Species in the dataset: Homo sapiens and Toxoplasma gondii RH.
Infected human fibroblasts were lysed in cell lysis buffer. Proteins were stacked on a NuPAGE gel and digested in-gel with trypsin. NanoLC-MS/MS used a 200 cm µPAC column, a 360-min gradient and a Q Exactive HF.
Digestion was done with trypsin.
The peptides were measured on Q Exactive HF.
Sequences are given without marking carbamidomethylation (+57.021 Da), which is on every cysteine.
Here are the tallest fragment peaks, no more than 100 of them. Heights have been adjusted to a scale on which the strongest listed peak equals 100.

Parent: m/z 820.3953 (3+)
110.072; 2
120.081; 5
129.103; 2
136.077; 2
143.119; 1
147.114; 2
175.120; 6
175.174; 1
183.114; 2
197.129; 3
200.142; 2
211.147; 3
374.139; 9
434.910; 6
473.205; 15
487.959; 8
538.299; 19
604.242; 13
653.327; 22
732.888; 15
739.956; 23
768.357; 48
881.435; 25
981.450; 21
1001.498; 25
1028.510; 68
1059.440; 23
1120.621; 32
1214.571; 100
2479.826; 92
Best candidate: AGVPMEVM(ox)GLMLGEFIDDYTVR (low, 45%) / AGVPM(ox)EVMGLMLGEFIDDYTVR (low, 40%) / AGVPMEVMGLM(ox)LGEFIDDYTVR (very low, 5%)
Too few site-determining ions to place the modification firmly.
From protein: 26S proteasome non-ATPase subunit, putative (BN1205_017070, B9PHM3)
Species: Toxoplasma gondii
Precursor neutral mass: 2458.164 Da
Explained peaks, assuming the first: y(1) at 175.120, y(4) at 538.299, y(5) at 653.327, y(6) at 768.357, y(7) at 881.435, y(8) at 1028.510, y(10) at 1214.571, b(10) at 1001.498, a(3) at 200.142, int. VP at 197.129, F immonium at 120.081, Y immonium at 136.077